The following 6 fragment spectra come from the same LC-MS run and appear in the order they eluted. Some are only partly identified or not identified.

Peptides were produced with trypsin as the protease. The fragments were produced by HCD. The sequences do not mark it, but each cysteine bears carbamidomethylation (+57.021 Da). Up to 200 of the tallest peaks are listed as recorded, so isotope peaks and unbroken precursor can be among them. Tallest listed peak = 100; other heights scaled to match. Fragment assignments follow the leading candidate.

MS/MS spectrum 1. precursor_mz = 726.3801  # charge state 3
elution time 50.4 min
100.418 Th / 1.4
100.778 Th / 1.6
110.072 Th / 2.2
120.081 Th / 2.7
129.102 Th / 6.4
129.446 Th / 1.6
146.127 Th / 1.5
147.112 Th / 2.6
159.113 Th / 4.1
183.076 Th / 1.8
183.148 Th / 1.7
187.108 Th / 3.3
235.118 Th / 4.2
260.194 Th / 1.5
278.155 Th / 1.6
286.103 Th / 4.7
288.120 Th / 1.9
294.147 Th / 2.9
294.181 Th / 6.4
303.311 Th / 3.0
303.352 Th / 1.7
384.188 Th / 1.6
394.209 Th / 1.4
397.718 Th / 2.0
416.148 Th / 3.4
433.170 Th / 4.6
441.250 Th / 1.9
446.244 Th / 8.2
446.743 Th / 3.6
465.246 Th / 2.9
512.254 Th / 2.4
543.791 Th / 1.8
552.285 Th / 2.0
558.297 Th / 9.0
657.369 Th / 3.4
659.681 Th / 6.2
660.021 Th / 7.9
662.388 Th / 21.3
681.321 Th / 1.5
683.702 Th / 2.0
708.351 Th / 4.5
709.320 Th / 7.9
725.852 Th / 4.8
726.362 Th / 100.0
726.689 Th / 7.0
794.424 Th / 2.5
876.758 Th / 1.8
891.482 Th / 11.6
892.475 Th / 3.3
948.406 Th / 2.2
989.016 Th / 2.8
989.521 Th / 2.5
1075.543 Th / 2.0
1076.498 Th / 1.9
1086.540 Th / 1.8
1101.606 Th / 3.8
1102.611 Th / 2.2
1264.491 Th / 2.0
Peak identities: y5 = 558.297 | y6 +V = 657.369 | y7 +H = 794.424 | y7++ = 397.718 | y8 +P = 891.482 | y8++ = 446.244 | y10 +PI = 1101.606 | y19++ = 989.016 | y19+++ = 659.681 | b10 = 948.406 | b11 +K = 1076.498 | b2-H2O = 183.076 | int(PQAS) = 384.188 | H immonium = 110.072 | y8++ isotope = 446.743 | y19+++ isotope = 660.021 | y19++ isotope = 989.521 | y10 isotope = 1102.611
Possible peptides: {"[Acetyl]-SAPAADHNAAKPIPHVPQASR": "90%"}
Chemical formula: C94H149N31O29; Share of listed intensity explained: 24%; Precursor neutral mass: 2176.118 Da

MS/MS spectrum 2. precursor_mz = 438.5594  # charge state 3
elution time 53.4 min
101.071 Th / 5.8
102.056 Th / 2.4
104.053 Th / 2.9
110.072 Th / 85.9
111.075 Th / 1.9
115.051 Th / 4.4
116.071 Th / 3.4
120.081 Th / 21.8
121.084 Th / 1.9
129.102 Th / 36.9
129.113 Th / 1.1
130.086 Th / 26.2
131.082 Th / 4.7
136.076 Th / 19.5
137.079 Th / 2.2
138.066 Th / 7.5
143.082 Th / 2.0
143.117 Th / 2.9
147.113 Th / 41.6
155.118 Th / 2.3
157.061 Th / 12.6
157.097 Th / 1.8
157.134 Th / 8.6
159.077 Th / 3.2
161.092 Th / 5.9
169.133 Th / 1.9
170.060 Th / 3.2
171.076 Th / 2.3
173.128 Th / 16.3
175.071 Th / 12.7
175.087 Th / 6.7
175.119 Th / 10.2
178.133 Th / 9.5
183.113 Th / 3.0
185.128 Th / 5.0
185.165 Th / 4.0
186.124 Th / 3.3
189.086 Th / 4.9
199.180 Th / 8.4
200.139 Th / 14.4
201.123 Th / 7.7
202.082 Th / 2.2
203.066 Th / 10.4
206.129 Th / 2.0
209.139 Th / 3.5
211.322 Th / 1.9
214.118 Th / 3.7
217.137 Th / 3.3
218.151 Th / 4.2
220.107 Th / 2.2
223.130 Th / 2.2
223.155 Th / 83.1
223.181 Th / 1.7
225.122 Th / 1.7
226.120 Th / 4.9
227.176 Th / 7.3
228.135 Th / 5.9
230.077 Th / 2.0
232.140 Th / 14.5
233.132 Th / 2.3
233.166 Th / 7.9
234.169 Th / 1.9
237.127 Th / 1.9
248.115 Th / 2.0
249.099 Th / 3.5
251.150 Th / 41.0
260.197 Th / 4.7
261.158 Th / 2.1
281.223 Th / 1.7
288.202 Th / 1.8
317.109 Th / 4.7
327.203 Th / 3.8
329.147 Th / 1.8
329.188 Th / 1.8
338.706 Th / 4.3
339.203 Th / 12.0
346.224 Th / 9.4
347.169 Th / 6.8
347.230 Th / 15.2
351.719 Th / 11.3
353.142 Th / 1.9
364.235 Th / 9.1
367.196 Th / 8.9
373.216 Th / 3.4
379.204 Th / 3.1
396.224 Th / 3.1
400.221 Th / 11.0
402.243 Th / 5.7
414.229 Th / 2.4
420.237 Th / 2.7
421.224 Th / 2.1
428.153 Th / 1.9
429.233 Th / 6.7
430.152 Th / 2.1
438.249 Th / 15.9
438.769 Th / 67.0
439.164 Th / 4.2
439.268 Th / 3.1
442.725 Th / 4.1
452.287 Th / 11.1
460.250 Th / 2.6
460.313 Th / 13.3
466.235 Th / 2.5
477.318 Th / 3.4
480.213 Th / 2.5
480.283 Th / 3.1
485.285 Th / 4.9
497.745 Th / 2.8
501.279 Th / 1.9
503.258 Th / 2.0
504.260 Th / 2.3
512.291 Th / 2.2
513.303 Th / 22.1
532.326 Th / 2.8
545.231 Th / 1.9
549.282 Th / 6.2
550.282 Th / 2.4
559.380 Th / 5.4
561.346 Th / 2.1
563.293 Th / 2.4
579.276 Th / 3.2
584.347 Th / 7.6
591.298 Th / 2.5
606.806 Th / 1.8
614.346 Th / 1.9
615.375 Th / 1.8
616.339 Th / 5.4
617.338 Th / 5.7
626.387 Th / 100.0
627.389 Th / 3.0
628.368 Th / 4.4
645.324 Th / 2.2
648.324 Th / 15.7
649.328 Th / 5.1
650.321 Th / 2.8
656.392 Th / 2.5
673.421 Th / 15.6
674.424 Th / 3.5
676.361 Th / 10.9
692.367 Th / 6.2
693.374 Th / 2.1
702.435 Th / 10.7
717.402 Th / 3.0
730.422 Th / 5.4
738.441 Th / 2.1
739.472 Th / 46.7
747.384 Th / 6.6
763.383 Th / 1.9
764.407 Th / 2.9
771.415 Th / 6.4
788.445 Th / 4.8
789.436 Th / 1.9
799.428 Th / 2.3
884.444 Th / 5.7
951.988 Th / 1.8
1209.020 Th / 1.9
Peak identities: y1 +K = 147.113 | y2 +L = 260.197 | y3 +C = 420.237 | y7 = 884.444 | y7++ = 442.725 | y9++ +LQ = 563.293 | y10++ +S = 606.806 | b2 +TS = 189.086 | b6 = 650.321 | y1-H2O = 129.102 | y1-NH3 = 130.086 | b2-H2O = 171.076 | a2 = 161.092 | Q immonium = 101.071 | M immonium = 104.053 | Y immonium = 136.076 | Y immonium isotope = 137.079
Possible peptides: {"TSLQYGIMCLK": "65%"}
Precursor neutral mass: 1312.656 Da

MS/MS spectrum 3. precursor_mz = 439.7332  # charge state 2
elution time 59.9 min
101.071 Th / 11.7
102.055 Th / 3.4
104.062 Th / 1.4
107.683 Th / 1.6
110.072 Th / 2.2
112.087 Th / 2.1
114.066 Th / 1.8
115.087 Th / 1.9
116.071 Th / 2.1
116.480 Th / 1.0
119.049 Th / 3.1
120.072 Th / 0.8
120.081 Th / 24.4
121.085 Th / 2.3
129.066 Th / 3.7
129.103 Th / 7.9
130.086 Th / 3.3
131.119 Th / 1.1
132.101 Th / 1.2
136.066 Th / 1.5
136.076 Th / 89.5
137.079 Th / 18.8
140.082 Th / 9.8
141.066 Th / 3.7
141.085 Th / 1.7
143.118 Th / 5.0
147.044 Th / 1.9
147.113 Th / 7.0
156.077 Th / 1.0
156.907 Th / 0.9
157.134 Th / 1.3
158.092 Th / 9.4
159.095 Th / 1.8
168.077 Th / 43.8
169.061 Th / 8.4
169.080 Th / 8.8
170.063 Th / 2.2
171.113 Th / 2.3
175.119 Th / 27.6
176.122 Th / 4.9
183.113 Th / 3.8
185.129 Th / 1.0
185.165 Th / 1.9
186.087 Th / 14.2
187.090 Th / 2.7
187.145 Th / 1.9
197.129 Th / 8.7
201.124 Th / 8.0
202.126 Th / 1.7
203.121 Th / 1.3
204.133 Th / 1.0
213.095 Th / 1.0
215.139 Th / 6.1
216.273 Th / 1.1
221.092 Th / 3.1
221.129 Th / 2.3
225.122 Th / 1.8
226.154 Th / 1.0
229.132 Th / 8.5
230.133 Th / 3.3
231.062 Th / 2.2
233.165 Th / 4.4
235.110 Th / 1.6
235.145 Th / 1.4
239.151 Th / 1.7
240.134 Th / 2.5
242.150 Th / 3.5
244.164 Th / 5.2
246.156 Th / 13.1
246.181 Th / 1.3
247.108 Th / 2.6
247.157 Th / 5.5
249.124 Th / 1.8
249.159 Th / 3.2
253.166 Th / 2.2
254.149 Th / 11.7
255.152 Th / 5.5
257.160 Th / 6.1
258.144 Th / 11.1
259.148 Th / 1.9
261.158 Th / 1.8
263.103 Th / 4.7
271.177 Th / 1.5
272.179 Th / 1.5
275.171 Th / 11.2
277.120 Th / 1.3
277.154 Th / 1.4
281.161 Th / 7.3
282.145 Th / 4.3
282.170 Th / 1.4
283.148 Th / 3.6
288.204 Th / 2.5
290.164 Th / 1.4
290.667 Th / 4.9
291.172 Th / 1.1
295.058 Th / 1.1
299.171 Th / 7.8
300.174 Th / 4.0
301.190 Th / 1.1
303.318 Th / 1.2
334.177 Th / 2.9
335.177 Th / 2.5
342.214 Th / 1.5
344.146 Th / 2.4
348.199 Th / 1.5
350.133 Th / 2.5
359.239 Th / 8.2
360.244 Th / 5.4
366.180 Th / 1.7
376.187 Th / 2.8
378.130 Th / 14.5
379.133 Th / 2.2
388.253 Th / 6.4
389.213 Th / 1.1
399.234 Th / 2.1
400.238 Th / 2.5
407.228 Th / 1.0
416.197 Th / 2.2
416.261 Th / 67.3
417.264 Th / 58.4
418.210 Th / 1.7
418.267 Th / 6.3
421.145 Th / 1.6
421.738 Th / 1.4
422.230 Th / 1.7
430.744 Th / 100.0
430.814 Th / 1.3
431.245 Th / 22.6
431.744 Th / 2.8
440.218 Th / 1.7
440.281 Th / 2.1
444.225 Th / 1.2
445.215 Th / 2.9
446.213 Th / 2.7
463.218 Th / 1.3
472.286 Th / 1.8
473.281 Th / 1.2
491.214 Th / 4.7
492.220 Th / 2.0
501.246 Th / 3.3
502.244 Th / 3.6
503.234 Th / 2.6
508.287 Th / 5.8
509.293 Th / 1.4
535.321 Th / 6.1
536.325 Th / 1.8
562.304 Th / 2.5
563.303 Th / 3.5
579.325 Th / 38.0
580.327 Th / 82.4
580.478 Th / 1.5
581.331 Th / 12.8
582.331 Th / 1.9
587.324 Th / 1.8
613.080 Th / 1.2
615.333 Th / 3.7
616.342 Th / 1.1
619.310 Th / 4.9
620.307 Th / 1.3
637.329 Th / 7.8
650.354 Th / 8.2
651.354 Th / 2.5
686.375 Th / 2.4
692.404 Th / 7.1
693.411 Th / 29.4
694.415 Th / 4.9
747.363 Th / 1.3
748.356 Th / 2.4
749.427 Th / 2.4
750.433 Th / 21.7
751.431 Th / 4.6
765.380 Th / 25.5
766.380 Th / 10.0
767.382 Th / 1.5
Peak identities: y1 +K = 147.113 | y2 +Q = 275.171 | y3 +I = 388.253 | y4 +F = 535.321 | y5 +D = 650.354 | y6 +D = 765.380 | b3 +IDD = 344.146 | b4 +F = 491.214 | y1-H2O = 129.103 | y1-NH3 = 130.086 | y2-H2O = 257.160 | y2-NH3 = 258.144 | y6-H2O = 747.363 | y6-NH3 = 748.356 | a2 = 201.124 | a4 = 463.218 | Q immonium = 101.071 | F immonium = 120.081 | F immonium isotope = 121.085 | a2 isotope = 202.126 | y2-NH3 isotope = 259.148 | b4 isotope = 492.220 | y4 isotope = 536.325 | y5 isotope = 651.354 | y6 isotope = 766.380 | y6 2nd isotope = 767.382
Possible peptides: {"IDDFIQK": "90%"}
Chemical formula: C40H63N9O13; Share of listed intensity explained: 14%; Precursor neutral mass: 877.452 Da

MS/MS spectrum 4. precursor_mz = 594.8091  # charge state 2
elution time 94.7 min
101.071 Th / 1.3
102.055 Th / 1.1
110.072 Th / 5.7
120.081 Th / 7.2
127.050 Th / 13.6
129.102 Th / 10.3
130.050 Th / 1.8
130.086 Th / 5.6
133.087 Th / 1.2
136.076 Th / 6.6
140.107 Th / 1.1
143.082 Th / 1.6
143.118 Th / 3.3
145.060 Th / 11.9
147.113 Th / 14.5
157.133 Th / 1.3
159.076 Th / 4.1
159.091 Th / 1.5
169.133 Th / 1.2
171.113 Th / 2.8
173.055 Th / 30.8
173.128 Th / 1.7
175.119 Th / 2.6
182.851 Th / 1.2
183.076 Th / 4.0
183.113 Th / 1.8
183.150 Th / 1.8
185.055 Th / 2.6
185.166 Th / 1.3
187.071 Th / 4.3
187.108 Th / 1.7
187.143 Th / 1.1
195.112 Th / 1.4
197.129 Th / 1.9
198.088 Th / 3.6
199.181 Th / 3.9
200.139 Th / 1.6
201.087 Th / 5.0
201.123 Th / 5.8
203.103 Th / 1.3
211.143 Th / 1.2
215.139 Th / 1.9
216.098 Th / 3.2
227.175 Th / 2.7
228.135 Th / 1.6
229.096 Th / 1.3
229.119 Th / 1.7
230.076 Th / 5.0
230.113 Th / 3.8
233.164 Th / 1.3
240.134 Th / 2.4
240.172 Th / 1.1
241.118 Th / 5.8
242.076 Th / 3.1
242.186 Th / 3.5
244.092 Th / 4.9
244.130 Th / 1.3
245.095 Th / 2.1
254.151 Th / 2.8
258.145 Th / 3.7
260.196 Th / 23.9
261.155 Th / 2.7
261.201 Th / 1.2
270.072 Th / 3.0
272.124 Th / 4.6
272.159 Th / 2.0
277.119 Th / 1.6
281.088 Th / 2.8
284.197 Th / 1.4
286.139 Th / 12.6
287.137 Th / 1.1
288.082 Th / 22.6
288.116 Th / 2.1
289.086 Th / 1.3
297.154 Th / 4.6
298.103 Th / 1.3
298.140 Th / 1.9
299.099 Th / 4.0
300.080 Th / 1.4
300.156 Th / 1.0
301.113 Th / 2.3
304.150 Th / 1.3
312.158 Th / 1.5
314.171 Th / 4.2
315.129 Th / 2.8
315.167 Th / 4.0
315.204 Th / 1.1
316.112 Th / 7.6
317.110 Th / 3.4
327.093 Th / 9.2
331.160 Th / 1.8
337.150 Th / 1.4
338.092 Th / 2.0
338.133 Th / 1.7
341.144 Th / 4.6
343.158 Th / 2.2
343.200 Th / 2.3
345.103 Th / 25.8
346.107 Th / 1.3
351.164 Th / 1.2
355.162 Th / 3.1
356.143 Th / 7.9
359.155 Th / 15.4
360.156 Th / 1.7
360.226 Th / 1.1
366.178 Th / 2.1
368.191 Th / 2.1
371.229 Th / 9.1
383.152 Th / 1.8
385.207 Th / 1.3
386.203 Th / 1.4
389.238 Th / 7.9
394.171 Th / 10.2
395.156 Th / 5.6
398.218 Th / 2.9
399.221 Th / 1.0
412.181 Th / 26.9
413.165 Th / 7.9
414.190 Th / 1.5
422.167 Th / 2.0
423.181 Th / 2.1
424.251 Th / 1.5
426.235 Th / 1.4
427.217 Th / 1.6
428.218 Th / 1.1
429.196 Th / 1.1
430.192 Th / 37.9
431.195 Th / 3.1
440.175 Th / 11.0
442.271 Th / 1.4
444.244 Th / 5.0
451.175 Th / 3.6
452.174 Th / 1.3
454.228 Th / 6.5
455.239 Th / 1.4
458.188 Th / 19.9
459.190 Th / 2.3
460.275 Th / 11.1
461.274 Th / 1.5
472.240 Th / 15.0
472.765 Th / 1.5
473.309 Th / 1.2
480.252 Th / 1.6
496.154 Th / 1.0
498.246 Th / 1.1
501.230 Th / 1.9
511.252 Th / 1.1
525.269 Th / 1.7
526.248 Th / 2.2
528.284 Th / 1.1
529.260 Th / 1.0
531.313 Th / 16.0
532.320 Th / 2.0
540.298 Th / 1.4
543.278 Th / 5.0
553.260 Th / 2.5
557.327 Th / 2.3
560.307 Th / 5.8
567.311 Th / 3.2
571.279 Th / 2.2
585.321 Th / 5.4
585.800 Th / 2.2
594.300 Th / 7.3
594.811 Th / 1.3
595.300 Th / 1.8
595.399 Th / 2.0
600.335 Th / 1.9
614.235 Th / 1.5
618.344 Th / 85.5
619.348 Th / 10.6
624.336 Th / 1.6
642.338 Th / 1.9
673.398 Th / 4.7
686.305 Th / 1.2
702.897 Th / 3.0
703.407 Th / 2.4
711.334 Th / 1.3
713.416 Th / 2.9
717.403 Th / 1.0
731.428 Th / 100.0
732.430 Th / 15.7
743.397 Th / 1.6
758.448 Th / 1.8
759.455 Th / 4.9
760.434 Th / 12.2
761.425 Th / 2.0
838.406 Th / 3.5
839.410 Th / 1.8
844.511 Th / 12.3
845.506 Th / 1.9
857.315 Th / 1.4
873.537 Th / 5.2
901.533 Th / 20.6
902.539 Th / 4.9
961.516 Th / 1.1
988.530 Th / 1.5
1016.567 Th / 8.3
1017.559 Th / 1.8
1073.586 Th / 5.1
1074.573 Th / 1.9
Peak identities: y1 +K = 147.113 | y2 +I = 260.196 | y3 +E = 389.238 | y5 +GN = 560.307 | y6 +I = 673.398 | y7 +S = 760.434 | y9 +DL = 988.530 | b1 +[Acetyl]-S = 130.050 | b2 +A = 201.087 | b3 +D = 316.112 | b4 +L = 429.196 | y1-H2O = 129.102 | y1-NH3 = 130.086 | y2-H2O = 242.186 | y3-H2O = 371.229 | y5-NH3 = 543.278 | y7-NH3 = 743.397 | b2-H2O = 183.076 | b3-H2O = 298.103 | a1 = 102.055 | a3 = 288.116 | precursor-H2O++ = 585.800 | precursor++ = 594.811 | y2 isotope = 261.201
Possible peptides: {"[Acetyl]-SADLSIGNEIK": "90%"}
Chemical formula: C50H85N13O20; Share of listed intensity explained: 13%; Precursor neutral mass: 1187.604 Da

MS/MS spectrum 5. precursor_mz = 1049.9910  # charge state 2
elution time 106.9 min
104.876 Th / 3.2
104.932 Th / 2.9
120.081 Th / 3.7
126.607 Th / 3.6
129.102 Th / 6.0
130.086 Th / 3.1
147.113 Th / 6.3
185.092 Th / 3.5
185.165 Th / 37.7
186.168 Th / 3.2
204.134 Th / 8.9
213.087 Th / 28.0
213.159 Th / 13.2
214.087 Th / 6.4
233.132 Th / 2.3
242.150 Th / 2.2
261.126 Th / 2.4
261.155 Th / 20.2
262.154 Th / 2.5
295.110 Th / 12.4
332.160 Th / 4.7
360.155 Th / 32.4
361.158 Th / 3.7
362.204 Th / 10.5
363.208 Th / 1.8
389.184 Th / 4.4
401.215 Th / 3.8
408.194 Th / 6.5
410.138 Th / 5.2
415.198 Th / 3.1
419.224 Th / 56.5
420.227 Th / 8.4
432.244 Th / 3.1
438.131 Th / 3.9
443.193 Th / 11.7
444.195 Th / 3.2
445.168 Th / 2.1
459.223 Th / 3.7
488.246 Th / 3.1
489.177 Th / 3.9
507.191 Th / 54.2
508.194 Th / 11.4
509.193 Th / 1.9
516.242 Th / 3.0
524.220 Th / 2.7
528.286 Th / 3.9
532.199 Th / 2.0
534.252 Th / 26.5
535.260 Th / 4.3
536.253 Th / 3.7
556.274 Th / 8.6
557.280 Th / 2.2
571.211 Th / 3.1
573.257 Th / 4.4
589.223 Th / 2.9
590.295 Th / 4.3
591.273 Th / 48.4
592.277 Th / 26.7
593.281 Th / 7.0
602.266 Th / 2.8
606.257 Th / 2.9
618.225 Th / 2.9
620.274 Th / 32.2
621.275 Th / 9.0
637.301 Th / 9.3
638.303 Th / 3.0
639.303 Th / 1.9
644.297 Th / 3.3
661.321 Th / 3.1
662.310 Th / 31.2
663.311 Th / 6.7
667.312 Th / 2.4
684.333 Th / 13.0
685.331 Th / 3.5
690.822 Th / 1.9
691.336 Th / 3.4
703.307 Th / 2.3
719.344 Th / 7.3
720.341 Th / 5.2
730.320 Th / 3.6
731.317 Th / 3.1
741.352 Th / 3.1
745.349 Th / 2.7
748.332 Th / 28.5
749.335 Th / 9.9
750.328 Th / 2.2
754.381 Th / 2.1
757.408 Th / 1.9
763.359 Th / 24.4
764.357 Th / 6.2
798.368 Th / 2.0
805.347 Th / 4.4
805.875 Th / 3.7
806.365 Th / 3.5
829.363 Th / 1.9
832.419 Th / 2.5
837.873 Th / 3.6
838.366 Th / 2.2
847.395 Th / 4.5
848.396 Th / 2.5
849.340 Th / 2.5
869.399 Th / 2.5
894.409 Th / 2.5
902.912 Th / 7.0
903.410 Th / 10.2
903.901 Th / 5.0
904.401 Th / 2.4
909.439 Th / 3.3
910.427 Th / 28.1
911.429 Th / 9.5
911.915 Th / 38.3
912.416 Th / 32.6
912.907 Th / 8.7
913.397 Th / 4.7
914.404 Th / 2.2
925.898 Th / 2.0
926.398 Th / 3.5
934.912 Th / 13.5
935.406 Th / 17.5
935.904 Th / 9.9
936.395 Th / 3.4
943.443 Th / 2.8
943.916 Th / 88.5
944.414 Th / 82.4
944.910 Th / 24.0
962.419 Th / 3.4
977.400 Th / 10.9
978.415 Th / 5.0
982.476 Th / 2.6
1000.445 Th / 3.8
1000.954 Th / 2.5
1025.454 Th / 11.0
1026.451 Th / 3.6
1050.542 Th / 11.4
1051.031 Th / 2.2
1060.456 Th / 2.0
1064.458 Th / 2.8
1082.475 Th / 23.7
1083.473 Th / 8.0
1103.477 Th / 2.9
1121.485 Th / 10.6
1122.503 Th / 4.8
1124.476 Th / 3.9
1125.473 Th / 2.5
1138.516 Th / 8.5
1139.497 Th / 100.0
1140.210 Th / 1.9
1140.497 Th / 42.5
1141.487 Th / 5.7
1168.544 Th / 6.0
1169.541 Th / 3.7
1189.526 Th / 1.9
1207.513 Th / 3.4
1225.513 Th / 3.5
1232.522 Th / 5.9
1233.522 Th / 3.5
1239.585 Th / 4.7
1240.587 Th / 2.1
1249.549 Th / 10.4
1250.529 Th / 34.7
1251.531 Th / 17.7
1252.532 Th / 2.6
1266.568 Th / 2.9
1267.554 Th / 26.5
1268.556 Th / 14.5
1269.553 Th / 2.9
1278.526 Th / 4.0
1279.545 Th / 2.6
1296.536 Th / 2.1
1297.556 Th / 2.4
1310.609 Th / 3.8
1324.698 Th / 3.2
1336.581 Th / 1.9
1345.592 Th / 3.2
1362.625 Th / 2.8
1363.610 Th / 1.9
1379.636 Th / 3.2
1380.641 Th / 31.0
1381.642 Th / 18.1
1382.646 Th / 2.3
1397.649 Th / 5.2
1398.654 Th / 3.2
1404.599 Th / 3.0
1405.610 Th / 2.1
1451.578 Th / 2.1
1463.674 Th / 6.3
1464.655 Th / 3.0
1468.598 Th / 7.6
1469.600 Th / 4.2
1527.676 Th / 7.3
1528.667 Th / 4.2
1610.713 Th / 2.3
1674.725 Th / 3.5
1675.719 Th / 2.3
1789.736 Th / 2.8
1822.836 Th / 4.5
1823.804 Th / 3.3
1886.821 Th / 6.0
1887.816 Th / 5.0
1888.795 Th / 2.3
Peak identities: y2 +SR = 262.154 | y6 = 754.381 | y7 +D = 869.399 | y8 +I = 982.476 | y10 +GE = 1168.544 | y11 +A = 1239.585 | y12 +A = 1310.609 | y13 +S = 1397.649 | b4 = 445.168 | b5 +S = 532.199 | b6 +G = 589.223 | b14 = 1345.592 | b17 +ESL = 1674.725 | y3-NH3 = 408.194 | y13-H2O = 1379.636 | y13-NH3 = 1380.641 | y13-NH3++ = 690.822 | b6-H2O = 571.211 | b10-H2O = 913.397 | b10-H2O isotope = 914.404 | y10 isotope = 1169.541 | y11 isotope = 1240.587 | y13-NH3 isotope = 1381.642 | y13-NH3 2nd isotope = 1382.646 | y13 isotope = 1398.654 | b17 isotope = 1675.719
Possible peptides: {"[Acetyl]-SSNNSGLSAAGEIDESLYSR": "65%"}
Precursor neutral mass: 2097.967 Da

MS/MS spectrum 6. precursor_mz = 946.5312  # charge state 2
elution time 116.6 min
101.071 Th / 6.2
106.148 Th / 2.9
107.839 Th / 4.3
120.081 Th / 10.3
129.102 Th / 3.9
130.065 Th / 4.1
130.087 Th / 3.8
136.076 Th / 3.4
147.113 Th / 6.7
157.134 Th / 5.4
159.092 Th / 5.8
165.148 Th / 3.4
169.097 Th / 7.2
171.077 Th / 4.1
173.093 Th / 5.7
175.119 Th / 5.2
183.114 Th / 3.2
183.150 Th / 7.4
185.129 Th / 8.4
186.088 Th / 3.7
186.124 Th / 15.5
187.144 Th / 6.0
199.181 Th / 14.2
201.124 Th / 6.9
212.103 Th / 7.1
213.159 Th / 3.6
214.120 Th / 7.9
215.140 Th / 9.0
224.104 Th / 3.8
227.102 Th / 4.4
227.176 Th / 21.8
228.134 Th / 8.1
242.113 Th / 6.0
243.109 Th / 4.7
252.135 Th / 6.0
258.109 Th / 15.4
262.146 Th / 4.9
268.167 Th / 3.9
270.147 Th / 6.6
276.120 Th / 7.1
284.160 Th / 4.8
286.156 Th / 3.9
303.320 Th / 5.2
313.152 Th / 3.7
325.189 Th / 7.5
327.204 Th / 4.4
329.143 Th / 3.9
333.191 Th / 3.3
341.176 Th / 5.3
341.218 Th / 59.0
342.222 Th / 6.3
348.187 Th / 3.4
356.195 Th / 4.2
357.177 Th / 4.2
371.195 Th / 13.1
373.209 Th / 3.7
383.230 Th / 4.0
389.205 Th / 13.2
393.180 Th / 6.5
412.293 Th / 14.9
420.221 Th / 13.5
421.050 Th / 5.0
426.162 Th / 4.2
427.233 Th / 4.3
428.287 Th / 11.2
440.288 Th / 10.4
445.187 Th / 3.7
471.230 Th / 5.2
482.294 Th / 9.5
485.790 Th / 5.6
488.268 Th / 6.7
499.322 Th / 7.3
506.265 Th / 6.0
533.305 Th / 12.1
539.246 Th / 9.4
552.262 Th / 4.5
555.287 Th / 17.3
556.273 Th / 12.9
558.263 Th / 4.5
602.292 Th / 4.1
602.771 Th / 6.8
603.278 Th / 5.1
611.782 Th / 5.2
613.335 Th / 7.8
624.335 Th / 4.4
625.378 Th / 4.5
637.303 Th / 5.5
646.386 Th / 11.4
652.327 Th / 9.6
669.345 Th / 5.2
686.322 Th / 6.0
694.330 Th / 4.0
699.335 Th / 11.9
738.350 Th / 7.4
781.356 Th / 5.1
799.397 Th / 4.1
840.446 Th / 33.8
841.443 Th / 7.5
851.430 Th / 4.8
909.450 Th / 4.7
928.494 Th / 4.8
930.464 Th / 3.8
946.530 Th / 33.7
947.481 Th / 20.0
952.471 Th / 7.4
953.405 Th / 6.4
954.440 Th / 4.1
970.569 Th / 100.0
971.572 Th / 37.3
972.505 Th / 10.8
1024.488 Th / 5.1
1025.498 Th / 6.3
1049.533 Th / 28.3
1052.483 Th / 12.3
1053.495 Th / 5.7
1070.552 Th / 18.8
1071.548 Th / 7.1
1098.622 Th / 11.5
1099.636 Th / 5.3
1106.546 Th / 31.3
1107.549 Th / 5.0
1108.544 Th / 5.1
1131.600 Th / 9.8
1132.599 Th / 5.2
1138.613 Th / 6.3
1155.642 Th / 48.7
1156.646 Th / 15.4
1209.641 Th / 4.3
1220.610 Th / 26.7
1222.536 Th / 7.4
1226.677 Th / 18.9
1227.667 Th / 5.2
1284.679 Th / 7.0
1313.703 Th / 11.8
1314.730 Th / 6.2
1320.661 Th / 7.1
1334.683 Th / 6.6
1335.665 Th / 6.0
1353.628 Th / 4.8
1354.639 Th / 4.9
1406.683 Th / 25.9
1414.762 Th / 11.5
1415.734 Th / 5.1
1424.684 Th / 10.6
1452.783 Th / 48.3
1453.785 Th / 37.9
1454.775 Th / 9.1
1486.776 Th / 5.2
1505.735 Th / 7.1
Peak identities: y1 +K = 147.113 | y4 +PAL = 428.287 | y5 +A = 499.322 | y8 +PED = 840.446 | y10 +VM = 1070.552 | y12 +TI = 1284.679 | y14 +PA = 1452.783 | b2 +LL = 227.176 | b3 +N = 341.218 | b4 +V = 440.288 | y1-H2O = 129.102 | y1-NH3 = 130.087 | y5-NH3 = 482.294 | a2 = 199.181 | a4 = 412.293 | precursor++ = 946.530 | int(PAT-H2O) = 252.135 | int(VPA) = 268.167 | int(PAT) = 270.147 | int(LNV) = 327.204 | int(PATI) = 383.230 | int(PATIVM) = 613.335 | b3 isotope = 342.222 | y8 isotope = 841.443 | y10 isotope = 1071.548 | y14 isotope = 1453.785
Possible peptides: {"LLNVPATIVMPEDAPALK": "99%"}
Chemical formula: C86H146N20O25S; Share of listed intensity explained: 27%; Precursor neutral mass: 1891.048 Da